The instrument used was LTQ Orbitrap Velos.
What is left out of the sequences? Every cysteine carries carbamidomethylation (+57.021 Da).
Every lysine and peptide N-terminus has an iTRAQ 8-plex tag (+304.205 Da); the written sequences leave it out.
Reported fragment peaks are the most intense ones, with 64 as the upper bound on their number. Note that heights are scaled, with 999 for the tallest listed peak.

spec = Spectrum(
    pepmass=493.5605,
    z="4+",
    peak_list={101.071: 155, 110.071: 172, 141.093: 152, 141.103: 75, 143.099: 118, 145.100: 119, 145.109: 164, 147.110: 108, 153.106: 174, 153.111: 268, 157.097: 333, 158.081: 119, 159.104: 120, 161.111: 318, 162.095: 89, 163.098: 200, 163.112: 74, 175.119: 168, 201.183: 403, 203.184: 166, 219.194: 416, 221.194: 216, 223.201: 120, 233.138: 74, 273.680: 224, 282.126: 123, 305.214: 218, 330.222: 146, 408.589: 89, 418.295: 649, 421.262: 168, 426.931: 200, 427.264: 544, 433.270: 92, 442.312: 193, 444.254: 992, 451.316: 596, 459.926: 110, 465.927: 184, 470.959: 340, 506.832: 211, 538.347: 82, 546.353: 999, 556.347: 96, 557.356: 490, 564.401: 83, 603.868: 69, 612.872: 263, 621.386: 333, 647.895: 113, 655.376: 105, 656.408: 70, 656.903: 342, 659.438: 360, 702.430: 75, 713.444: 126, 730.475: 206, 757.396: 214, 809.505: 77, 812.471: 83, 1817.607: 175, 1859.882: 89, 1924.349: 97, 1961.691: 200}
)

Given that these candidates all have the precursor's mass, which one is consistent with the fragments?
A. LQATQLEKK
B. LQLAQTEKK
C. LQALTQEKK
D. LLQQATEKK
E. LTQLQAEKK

B, i.e. LQLAQTEKK.

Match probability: 0.99
Assigned peaks: 101.071 [imm(Q)], 305.214 [cleaved tag], 418.295 [b1], 442.312 [y2^2+], 451.316 [y1], 506.832 [y3^2+], 546.353 [b2], 557.356 [y4^2+], 612.872 [y5-17^2+], 621.386 [y5^2+], 647.895 [y6-18^2+], 656.903 [y6^2+], 659.438 [b3], 713.444 [y7^2+], 730.475 [b4]